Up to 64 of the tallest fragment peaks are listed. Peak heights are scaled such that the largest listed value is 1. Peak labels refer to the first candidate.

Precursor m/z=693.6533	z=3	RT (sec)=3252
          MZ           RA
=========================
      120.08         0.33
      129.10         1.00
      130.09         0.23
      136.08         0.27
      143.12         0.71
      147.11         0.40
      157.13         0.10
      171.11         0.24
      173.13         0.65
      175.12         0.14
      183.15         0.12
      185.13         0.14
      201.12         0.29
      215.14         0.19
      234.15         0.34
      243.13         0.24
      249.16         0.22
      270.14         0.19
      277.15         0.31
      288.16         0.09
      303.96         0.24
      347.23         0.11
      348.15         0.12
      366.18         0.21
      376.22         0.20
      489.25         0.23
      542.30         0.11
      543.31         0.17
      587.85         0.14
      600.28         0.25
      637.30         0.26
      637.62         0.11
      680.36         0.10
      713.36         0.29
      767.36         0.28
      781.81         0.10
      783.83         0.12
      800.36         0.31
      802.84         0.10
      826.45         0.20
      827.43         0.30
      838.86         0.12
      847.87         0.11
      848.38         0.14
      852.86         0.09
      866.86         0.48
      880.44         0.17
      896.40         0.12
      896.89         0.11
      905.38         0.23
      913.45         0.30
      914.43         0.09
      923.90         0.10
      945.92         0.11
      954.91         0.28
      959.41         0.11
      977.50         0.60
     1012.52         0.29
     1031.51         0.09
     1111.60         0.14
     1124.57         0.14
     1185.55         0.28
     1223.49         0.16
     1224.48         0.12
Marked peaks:
imm. F	120.08
y1-H2O	129.10
y1-NH3	130.09
imm. Y	136.08
a2	143.12
y1	147.11
b2	171.11
y2	234.15
y3	347.23
internal AFE	348.15
y13++	783.83
y14-H2O++	838.86
y14++	847.87
y14++ 13C	848.38
y15++	905.38
y16-H2O++	945.92
y16++	954.91
Interpretation: GIVDQSQQAYQEAFEISK with a potassium ion in place of a proton (+37.956 Da) (unlocalised)
Probability: 40%
Measured neutral mass: 2077.938 Da

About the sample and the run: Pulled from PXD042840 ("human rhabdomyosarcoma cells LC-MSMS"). The sample originates from Homo sapiens. Sample conditions: strain: RD cell line; EV-A71 strain H; material: cells; medium: DMEM with 2% FBS; treatment: EV-A71 infection + Pien Tze Huang; dose: 20 µg/mL Pien Tze Huang; MOI 0.01; time: 24 h. For digestion, trypsin was used. Instrument = Q Exactive HF; fragmentation = HCD.